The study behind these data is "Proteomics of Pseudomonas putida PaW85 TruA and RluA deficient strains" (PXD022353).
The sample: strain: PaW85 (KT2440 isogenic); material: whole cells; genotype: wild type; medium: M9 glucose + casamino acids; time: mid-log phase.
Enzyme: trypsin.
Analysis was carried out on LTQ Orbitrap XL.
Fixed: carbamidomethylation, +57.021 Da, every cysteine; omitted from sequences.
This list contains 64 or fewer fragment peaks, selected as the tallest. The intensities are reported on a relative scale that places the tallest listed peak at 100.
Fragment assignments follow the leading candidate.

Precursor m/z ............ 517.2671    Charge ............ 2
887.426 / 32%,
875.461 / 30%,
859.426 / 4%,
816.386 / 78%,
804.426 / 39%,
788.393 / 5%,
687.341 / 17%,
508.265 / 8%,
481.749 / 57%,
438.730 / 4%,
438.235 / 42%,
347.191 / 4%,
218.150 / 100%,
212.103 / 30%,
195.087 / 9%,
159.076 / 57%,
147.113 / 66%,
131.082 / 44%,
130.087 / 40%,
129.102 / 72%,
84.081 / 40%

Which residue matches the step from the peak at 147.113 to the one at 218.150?
The match is alanine (A): gap 71.037, residue mass 71.037.

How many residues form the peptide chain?
Peptide length = 10 residues.

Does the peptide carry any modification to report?
Modifications to report: none.

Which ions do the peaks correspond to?
147.11: y1 +K | 218.15: y2 +A | 347.19: y3 +E | 804.43: y7 | 875.46: y8 +A | 438.24: y8^2 | 481.75: y9^2 +S | 159.08: b2 +AS | 687.34: b7 | 816.39: b8 +E | 887.43: b9 +A | 129.10: y1-18 | 130.09: y1-17 | 212.10: b3-18 | 131.08: a2 | 788.39: a8 | 859.43: a9 | 508.27: parent-18^2 | 84.08: immonium K-17

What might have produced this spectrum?
#1 ASASVRDEAK - confident, 99%

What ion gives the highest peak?
The peak at m/z 218.150 comes from y2, that is, the last 2 residues (AK), charge 1+.

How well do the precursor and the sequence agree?
Compared with the calculated m/z (517.2673), the error amounts to -0.3 ppm.

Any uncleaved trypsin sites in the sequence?
No cut occurred after R6, so the count is 1.

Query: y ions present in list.
y1, y2, y3, y7, y8 and y9.